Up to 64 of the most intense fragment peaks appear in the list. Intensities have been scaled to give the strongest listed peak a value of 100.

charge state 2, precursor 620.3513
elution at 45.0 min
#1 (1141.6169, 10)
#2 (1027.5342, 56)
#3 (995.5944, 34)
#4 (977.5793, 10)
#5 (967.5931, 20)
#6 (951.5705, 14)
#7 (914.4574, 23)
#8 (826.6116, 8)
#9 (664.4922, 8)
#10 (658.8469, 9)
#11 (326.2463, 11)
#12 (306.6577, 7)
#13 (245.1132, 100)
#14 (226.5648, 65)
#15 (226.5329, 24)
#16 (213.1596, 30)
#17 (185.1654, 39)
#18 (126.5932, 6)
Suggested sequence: VLLVRPETSPE
How sure: 75%
Also possible: none
Annotation: a2 = 185.1654 | b2 = 213.1596 | y2 = 245.1132 | b3 = 326.2463 | y8 = 914.4574 | a9 = 967.5931 | b9-H2O = 977.5793 | b9 = 995.5944 | y9 = 1027.5342

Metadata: Derived from Fervidobacterium gondwanense DSM 13020. Conditions of this sample: strain: DSM 13020; genome: CP126501. Protein digestion was performed with trypsin. Acquisition was done on Orbitrap Exploris 480.